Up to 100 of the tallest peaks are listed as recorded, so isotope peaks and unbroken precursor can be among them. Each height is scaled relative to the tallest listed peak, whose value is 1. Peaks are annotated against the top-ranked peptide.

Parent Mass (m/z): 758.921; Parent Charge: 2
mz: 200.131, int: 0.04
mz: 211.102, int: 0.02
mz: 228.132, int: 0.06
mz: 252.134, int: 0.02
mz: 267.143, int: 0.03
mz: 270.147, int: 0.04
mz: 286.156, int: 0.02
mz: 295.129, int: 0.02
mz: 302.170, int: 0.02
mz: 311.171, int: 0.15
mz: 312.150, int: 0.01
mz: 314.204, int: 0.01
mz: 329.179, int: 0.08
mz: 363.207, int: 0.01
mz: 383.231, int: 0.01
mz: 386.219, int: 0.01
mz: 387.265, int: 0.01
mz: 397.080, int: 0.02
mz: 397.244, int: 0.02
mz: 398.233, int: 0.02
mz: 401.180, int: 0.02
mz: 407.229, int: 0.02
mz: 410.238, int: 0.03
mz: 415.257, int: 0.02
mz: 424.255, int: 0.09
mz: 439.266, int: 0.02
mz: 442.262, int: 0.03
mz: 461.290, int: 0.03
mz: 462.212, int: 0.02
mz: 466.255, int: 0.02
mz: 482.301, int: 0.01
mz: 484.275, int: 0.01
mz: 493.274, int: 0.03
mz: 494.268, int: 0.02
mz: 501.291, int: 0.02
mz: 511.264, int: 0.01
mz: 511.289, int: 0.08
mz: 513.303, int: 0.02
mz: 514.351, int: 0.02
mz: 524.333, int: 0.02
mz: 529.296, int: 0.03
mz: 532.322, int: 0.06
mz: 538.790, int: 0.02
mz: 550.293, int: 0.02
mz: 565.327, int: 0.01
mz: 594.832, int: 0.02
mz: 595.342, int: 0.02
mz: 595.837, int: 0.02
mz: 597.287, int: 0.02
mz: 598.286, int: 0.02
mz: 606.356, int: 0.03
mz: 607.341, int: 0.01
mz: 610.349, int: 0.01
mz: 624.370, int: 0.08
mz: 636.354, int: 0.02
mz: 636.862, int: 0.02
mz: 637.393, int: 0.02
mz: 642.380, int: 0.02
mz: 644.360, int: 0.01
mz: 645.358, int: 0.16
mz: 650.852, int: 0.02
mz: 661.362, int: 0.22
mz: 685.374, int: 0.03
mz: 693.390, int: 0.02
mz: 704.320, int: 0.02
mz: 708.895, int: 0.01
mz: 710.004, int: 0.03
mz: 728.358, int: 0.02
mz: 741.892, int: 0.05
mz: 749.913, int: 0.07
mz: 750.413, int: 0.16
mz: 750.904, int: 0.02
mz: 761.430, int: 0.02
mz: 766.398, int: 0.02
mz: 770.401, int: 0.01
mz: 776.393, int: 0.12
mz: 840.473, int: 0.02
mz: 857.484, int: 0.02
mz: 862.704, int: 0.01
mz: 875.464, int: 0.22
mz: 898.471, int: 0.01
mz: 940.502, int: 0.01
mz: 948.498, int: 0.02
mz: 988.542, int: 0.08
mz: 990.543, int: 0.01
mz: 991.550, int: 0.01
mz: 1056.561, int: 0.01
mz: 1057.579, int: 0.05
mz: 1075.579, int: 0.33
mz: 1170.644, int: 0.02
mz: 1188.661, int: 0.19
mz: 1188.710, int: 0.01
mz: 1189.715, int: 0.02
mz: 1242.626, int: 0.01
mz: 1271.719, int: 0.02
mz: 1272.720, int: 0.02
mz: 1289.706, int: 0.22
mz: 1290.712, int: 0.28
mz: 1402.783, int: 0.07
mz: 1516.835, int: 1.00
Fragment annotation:
* 461.29 = y3
* 532.32 = y4
* 661.36 = y5
* 776.39 = y6
* 875.46 = y7
* 988.54 = y8
* 1075.58 = y9
* 1188.66 = y10
* 594.83 = y10++
* 1289.71 = y11
* 645.36 = y11++
* 1402.78 = y12
* 228.13 = b2
* 329.18 = b3
* 442.26 = b4
* 529.30 = b5
* 642.38 = b6
* 1056.56 = b10
* 1242.63 = b11
* 1057.58 = y9-H2O
* 1170.64 = y10-H2O
* 1271.72 = y11-H2O
* 636.35 = y11-H2O++
* 693.39 = y12-NH3++
* 311.17 = b3-H2O
* 312.15 = b3-NH3
* 424.26 = b4-H2O
* 511.29 = b5-H2O
* 624.37 = b6-H2O
* 749.91 = p-H2O++
* 750.41 = p-NH3++
* 1516.84 = p
* 302.17 = TLS internal
* 314.20 = LSI internal
* 386.22 = AWK internal
* 415.26 = ITLS internal
* 636.86 = y11-H2O++ 13C
* 1272.72 = y11-H2O 13C
* 1290.71 = y11 13C
Top hit: NITLSIVDEAWKK (secure, 99%)
Modified residues: none | Monoisotopic mass: 1515.8297 Da | Explained intensity: 77% | Bonds covered: 11 of 12 | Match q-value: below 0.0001 | Neutral mass: 1515.827 Da | Stretches of unproven order: none

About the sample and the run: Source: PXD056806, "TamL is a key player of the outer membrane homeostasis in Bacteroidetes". The sample material stems from Flavobacterium johnsoniae. Sample conditions: medium: CYE medium. The proteins had been digested by trypsin. The instrument in this experiment was timsTOF Pro.